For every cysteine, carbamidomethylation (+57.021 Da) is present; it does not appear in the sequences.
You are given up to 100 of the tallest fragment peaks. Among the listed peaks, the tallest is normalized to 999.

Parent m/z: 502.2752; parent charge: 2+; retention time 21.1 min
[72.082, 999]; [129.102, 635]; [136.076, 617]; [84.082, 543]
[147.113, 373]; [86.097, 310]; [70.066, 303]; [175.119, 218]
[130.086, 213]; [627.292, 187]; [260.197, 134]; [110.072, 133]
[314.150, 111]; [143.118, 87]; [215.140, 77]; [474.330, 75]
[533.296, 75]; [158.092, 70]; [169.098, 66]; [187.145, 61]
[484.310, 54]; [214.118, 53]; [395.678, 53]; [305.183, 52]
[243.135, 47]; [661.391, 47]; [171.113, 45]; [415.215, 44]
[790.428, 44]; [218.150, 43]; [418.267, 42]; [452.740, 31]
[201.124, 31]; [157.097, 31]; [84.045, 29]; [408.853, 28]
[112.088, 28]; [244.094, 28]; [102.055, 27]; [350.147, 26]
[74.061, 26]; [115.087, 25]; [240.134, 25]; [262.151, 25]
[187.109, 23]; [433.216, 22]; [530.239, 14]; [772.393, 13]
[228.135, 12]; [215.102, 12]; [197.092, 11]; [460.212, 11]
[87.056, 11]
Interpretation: VNEKDISAK (prob. 99%)
Modifications: none; Chemical formula: C42H74N12O16; Theoretical neutral mass: 1002.5346 Da; Error: +1.3 ppm; Intensity explained: 57%; Neutral mass: 1002.536 Da
Peak labels: immonium V at 72.082, immonium E-H2O at 84.045, immonium K-NH3 at 84.082, immonium L/I at 86.097, immonium N at 87.056, immonium E at 102.055, y1-H2O at 129.102, y1-NH3 at 130.086, y1 at 147.113, b2-NH3 at 197.092, y2-NH3 at 201.124, b2 at 214.118, y2 at 218.150, y3 at 305.183, y4 at 418.267, y8²⁺ at 452.740, y5 at 533.296, y6 at 661.391, y7 at 790.428

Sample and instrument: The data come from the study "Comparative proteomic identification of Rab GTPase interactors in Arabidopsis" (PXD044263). The biological source of the sample is Arabidopsis thaliana. Sample details: strain: Col-0; material: roots; treatment: naphthyl acetic acid; dose: 5 µM; time: 3 days after treatment (17 days growth); medium: 0.3x Murashige and Skoog, 1% sucrose, liquid; extract: anti-GFP co-immunoprecipitation of crosslinked microsomes. Proteins were cut into peptides with trypsin. The measurements were made on Q Exactive.